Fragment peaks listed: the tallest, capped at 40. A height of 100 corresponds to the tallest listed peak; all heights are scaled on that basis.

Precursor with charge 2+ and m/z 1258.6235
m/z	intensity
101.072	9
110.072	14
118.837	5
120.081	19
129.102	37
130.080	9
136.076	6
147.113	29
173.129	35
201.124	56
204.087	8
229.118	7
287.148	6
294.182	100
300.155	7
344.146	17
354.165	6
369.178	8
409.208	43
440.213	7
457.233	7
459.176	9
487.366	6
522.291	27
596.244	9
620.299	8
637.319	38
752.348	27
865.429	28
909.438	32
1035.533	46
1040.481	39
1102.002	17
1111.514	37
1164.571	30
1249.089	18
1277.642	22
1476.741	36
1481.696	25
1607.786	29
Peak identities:
147.11 → y1 +K
294.18 → y2 +F
409.21 → y3 +D
522.29 → y4 +I
637.32 → y5 +D
752.35 → y6 +D
865.43 → y7 +L
1035.53 → y9 +GL
1164.57 → y10 +E
1277.64 → y11 +I
1476.74 → y13 +AQ
1607.79 → y14 +M
1102.00 → y20^2
201.12 → b2 +TV
909.44 → b9
1040.48 → b10 +M
1111.51 → b11 +A
620.30 → b12^2 +Q
1481.70 → b14 +IE
129.10 → y1-H2O
173.13 → a2
229.12 → internal LD
300.16 → internal IEG
344.15 → internal LDD
101.07 → imm Q
110.07 → imm H
120.08 → imm F
Possible peptides:
1. TVLSANADHMAQIEGLLDDIDFK | secure, 99%
Theoretical neutral mass: 2515.2265 Da | Precursor error: +2.4 ppm | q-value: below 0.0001 | Neutral mass: 2515.232 Da | Residues whose order the peaks leave open: T1-V2, S4-H9, G15-L16

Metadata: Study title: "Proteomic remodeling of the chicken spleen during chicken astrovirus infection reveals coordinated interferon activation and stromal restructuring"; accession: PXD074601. Sample source (organism): Gallus gallus. Sample conditions: strain: specific-pathogen-free White Leghorn; material: spleen; time: 4 days post-infection. Protease: trypsin. Mass spectrometer: Q Exactive.